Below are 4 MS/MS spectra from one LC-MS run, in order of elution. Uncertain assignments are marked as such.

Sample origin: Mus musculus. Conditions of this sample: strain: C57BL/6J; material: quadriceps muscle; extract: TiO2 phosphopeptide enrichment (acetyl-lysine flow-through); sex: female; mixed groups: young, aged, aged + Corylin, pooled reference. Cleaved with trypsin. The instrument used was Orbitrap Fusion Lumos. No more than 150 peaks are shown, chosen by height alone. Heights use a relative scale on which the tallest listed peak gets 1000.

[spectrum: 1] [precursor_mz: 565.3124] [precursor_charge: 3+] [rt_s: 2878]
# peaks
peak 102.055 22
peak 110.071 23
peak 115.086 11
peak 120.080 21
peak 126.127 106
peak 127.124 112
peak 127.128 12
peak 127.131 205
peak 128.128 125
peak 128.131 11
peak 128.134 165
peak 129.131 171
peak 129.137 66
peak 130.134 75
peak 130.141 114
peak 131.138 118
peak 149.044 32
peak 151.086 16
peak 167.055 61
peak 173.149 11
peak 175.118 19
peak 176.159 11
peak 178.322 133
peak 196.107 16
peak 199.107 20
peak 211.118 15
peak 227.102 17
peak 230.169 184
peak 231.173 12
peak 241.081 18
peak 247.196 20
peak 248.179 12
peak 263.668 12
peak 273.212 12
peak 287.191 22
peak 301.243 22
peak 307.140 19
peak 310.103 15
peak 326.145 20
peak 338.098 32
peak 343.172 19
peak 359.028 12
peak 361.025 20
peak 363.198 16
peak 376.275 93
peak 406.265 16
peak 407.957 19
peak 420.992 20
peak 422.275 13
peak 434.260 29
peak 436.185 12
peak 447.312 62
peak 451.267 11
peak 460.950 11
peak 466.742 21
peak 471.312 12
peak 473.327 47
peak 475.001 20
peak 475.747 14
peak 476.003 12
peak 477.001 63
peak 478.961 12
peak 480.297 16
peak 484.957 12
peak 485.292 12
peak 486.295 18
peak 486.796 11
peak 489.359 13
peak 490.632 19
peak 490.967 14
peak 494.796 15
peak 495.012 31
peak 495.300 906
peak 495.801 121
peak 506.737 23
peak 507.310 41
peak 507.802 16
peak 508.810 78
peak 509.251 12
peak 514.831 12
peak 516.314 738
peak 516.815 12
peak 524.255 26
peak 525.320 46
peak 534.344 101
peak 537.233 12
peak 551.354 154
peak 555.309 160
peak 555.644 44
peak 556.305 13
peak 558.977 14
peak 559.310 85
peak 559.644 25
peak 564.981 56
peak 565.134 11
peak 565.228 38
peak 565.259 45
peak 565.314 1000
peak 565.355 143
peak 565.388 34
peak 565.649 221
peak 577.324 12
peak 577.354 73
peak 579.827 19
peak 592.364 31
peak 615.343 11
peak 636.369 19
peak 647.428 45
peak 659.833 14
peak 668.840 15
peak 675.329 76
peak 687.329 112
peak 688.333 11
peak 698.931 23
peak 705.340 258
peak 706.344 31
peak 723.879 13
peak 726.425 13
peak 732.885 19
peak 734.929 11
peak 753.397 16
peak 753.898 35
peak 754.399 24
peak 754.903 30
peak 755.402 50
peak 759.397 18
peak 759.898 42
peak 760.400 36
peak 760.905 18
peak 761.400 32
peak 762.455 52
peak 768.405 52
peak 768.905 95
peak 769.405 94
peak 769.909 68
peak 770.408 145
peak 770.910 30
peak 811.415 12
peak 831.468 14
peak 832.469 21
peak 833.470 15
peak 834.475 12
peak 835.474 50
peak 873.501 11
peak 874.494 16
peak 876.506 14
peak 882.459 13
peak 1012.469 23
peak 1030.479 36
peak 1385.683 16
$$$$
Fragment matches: y1 at 376.275, y2 at 447.312, y3 at 534.344, y4 at 647.428, y5 at 762.455, y7²⁺ at 495.300, b1 at 287.191, b2 at 434.260, b5 at 705.340, b7²⁺ at 466.742, b8²⁺ at 524.255, b11²⁺ at 659.833, y6-NH3²⁺ at 451.267, y7-H2O²⁺ at 486.295, b5-H2O at 687.329, b8-NH3 at 1030.479, a2 at 406.265, prec-H2O³⁺ at 559.310, prec³⁺ at 565.314, DAR internal at 343.172, immonium F at 120.080, intact tag at 230.169, reporter at 126.127, reporter at 127.124, reporter at 127.128, reporter at 127.131, reporter at 128.128, reporter at 128.131, reporter at 128.134, reporter at 129.131, reporter at 129.137, reporter at 130.134, reporter at 130.141, reporter at 131.138, intact tag M+1 at 231.173, y7-H2O²⁺ M+1 at 486.796, y7²⁺ M+1 at 495.801, prec-H2O³⁺ M+1 at 559.644, prec³⁺ M+1 at 565.649, b5-H2O M+1 at 688.333, b5 M+1 at 706.344
Suggested sequence: (+229.16)-GFS(-18.01)SDARDLSAK(+229.16) - 0.40; (+229.16)-GFSS(-18.01)DARDLSAK(+229.16) - 0.40; (+229.16)-GFSSD(-18.01)ARDLSAK(+229.16) - 0.10
Organism: Mus musculus
Precursor neutral mass: 1692.915 Da

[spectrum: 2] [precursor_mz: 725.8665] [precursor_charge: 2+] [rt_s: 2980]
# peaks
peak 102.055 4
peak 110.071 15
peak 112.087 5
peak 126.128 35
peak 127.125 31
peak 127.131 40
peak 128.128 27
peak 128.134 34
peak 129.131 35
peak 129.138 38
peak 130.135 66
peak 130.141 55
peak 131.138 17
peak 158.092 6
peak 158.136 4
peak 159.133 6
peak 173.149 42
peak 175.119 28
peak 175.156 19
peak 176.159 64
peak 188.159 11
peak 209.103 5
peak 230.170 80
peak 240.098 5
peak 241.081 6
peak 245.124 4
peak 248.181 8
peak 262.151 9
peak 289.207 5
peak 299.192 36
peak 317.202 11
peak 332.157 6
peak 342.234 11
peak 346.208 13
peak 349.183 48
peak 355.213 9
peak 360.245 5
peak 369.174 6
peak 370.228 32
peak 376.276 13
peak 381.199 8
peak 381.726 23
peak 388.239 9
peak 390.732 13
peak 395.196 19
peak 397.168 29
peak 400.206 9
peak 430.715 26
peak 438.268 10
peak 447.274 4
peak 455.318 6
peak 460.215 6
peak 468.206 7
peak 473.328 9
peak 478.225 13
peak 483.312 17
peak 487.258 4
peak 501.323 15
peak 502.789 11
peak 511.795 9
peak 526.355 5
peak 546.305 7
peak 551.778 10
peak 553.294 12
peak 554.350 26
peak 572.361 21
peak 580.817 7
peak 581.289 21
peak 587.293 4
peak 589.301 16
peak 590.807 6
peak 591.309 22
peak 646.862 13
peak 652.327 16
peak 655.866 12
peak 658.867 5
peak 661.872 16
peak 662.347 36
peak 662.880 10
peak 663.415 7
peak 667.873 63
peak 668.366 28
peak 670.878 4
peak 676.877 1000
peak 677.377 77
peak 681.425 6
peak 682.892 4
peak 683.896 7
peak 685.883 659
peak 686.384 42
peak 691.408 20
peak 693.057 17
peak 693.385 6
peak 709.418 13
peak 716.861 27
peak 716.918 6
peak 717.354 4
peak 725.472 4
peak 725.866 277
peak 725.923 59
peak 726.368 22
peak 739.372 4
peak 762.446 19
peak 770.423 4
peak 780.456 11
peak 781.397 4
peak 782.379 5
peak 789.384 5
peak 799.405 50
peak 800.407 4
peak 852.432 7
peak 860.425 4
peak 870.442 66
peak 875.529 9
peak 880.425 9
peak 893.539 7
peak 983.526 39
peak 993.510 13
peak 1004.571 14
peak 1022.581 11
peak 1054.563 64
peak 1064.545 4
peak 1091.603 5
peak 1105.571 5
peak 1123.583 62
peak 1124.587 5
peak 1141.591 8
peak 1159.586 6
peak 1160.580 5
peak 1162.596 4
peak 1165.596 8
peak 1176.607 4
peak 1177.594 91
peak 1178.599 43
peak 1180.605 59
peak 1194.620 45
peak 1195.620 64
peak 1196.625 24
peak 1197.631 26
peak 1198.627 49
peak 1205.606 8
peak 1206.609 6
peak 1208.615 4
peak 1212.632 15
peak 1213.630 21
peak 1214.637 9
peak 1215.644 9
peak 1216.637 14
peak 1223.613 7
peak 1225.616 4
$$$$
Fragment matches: y1 at 175.119, y2 at 262.151, y3 at 349.183, b1 at 397.168, b2 at 468.206, b3 at 581.289, b4 at 652.327, b5 at 789.384, b5²⁺ at 395.196, b6 at 860.425, b6²⁺ at 430.715, b7²⁺ at 487.258, y1-NH3 at 158.092, y2-NH3 at 245.124, y3-NH3 at 332.157, y4-NH3 at 460.215, y7-NH3 at 781.397, y8-NH3 at 852.432, b2-H3PO4 at 370.228, b3-H3PO4 at 483.312, b4-H3PO4 at 554.350, b5-H3PO4 at 691.408, b5-H3PO4²⁺ at 346.208, b6-H3PO4 at 762.446, b6-H3PO4²⁺ at 381.726, b7-H3PO4 at 875.529, b7-H3PO4²⁺ at 438.268, a1 at 369.174, a3 at 553.294, prec-NH3²⁺ at 716.861, immonium H at 110.071, immonium R-NH3 at 112.087, intact tag at 230.170, reporter at 126.128, reporter at 127.125, reporter at 127.131, reporter at 128.128, reporter at 128.134, reporter at 129.131, reporter at 129.138, reporter at 130.135, reporter at 130.141, reporter at 131.138
Suggested sequence: (+229.16)-S(+79.97)ALAHALQSSR isolated at M+1 - 0.70
Precursor neutral mass: 1449.718 Da (M+1 peak)

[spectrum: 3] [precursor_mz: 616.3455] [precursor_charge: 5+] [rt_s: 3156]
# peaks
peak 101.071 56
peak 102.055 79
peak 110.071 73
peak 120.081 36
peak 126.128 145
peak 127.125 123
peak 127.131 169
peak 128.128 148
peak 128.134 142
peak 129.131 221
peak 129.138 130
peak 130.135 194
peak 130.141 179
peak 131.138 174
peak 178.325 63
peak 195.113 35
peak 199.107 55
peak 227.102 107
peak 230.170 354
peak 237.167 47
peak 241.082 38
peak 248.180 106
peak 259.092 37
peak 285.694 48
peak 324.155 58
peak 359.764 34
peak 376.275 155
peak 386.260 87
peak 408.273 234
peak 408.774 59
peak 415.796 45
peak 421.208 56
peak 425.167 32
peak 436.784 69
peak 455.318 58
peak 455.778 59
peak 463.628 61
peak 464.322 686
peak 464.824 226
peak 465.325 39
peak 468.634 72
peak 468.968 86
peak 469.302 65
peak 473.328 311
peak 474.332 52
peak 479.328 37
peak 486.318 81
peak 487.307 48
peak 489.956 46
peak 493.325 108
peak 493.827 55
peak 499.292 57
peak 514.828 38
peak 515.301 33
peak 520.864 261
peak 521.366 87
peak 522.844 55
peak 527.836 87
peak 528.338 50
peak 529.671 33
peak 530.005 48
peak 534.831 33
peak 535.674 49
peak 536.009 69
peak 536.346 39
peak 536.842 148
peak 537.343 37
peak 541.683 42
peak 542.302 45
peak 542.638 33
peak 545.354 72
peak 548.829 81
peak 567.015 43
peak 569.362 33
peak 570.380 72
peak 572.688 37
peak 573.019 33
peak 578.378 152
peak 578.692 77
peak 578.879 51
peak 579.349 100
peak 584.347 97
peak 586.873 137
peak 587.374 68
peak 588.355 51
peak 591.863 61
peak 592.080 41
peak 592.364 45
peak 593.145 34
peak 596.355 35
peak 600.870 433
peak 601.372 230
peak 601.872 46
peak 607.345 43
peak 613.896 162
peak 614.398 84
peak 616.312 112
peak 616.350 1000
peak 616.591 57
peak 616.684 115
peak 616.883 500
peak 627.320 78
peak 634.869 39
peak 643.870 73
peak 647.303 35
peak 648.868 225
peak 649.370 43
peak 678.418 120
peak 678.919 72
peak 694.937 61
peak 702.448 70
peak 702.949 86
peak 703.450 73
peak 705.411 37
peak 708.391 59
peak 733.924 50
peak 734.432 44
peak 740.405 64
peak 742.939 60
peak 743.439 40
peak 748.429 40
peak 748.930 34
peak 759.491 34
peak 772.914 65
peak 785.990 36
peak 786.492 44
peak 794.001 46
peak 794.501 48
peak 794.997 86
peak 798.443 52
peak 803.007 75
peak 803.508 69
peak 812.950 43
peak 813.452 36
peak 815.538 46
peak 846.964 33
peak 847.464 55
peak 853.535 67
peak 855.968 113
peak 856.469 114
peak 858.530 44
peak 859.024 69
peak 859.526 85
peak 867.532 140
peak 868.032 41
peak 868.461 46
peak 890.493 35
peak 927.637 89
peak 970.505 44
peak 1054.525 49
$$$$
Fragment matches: y1 at 376.275, y2 at 473.328, y2²⁺ at 237.167, y3²⁺ at 415.796, y4 at 927.637, y4²⁺ at 464.322, y5²⁺ at 520.864, y6²⁺ at 578.378, y7²⁺ at 613.896, y8²⁺ at 678.418, y9²⁺ at 742.939, b3 at 815.538, b3²⁺ at 408.273, b4²⁺ at 436.784, b5²⁺ at 493.325, y2-H2O at 455.318, y12-H2O²⁺ at 890.493, b6-H3PO4²⁺ at 527.836, b7-H3PO4²⁺ at 591.863, b10-H3PO4²⁺ at 748.429, b11-H3PO4²⁺ at 812.950, b14-H3PO4²⁺ at 970.505, immonium Q at 101.071, immonium E at 102.055, intact tag at 230.170, reporter at 126.128, reporter at 127.125, reporter at 127.131, reporter at 128.128, reporter at 128.134, reporter at 129.131, reporter at 129.138, reporter at 130.135, reporter at 130.141, reporter at 131.138, b3²⁺ M+1 at 408.774, y4²⁺ M+1 at 464.824, y4²⁺ M+2 at 465.325, y2 M+1 at 474.332, b5²⁺ M+1 at 493.827, y5²⁺ M+1 at 521.366, b6-H3PO4²⁺ M+1 at 528.338, y6²⁺ M+1 at 578.879, b7-H3PO4²⁺ M+1 at 592.364, y7²⁺ M+1 at 614.398, y8²⁺ M+1 at 678.919, y9²⁺ M+1 at 743.439, b10-H3PO4²⁺ M+1 at 748.930, b11-H3PO4²⁺ M+1 at 813.452
Suggested sequence: (+229.16)-LK(+229.16)N(+0.98)GLS(+79.97)QPSEEEADIPK(+229.16)PK(+229.16) - 0.90
Modifications: a TMT 6/10/11-plex tag on the N-terminus, a TMT 6/10/11-plex tag on K2, deamidation on N3, phosphorylation on S6, a TMT 6/10/11-plex tag on K17 and a TMT 6/10/11-plex tag on K19
Precursor mass error: +1.4 ppm
Organism: Mus musculus
Precursor neutral mass: 3076.691 Da

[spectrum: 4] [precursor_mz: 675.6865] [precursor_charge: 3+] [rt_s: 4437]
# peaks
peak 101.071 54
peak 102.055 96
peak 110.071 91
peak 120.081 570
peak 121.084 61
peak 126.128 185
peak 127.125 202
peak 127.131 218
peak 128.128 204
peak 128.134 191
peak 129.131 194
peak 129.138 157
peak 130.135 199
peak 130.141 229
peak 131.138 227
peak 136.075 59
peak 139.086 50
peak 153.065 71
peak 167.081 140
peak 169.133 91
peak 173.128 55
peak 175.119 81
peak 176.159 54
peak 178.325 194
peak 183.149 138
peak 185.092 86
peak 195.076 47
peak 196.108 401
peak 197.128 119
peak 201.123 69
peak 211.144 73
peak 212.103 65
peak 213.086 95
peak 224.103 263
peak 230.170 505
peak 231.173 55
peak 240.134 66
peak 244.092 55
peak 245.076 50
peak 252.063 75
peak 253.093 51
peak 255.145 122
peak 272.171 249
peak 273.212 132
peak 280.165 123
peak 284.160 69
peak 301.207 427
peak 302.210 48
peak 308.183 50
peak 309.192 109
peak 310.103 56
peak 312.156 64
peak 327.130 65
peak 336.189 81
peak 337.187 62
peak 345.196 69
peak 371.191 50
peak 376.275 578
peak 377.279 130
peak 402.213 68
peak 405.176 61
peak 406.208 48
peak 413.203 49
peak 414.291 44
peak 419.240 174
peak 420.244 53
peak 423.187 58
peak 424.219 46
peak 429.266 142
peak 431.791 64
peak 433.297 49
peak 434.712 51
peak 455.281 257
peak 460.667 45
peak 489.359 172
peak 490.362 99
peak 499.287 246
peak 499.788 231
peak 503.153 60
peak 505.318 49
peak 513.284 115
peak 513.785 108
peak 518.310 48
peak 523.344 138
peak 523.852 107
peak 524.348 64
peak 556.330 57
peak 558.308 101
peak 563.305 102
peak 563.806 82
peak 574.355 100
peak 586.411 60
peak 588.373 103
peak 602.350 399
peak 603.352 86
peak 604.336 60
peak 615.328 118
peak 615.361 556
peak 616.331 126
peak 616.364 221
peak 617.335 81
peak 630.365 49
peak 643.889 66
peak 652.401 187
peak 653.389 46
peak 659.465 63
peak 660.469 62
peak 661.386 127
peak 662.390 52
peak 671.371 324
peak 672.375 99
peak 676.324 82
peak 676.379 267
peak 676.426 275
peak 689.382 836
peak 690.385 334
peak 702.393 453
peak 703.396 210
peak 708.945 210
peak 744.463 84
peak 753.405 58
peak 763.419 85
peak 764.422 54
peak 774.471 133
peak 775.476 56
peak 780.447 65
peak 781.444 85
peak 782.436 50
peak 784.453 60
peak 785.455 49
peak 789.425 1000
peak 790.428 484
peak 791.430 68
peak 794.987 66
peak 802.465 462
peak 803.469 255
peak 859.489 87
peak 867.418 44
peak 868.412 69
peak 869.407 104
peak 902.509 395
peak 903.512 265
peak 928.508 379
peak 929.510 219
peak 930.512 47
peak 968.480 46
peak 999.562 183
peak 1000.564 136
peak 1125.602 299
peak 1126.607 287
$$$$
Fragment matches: y1 at 175.119, y2 at 272.171, y3 at 419.240, y4 at 518.310, y5 at 615.361, y5²⁺ at 308.183, y6 at 702.393, y7 at 789.425, y8 at 902.509, y9 at 999.562, b1 at 301.207, b3 at 455.281, b4 at 602.350, b5 at 689.382, b6 at 802.465, b7 at 859.489, y2-NH3 at 255.145, y3-NH3 at 402.213, y11-H3PO4 at 1125.602, y11-H3PO4²⁺ at 563.305, b5-H2O at 671.371, b6-H2O at 784.453, b8-H3PO4 at 928.508, a1 at 273.212, a4 at 574.355, a5 at 661.386, a6 at 774.471, SP-H2O internal at 167.081, PV-CO internal at 169.133, SL-CO internal at 173.128, PL-CO internal at 183.149, SP internal at 185.092, PV internal at 197.128, SL internal at 201.123, PL internal at 211.144, SPV internal at 284.160, SSPV internal at 371.191, immonium F at 120.081, intact tag at 230.170, reporter at 126.128, reporter at 127.125, reporter at 127.131, reporter at 128.128, reporter at 128.134, reporter at 129.131, reporter at 129.138, reporter at 130.135, reporter at 130.141, reporter at 131.138, immonium F M+1 at 121.084, intact tag M+1 at 231.173, b1 M+1 at 302.210, y3 M+1 at 420.244, y11-H3PO4²⁺ M+1 at 563.806, b4 M+1 at 603.352, y5 M+1 at 616.364, a5 M+1 at 662.390, b5-H2O M+1 at 672.375, b5 M+1 at 690.385, y6 M+1 at 703.396, a6 M+1 at 775.476, b6-H2O M+1 at 785.455, y7 M+1 at 790.428, y7 M+2 at 791.430, b6 M+1 at 803.469, y8 M+1 at 903.512, b8-H3PO4 M+1 at 929.510, b8-H3PO4 M+2 at 930.512, y9 M+1 at 1000.564, y11-H3PO4 M+1 at 1126.607
Suggested sequence: (+229.16)-APGFSLGS(+79.97)PLSSPVFPR - 0.99
Modifications: a TMT 6/10/11-plex tag on the N-terminus and phosphorylation on S8
Precursor mass error: +2.0 ppm
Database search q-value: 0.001
Organism: Mus musculus
Precursor neutral mass: 2024.038 Da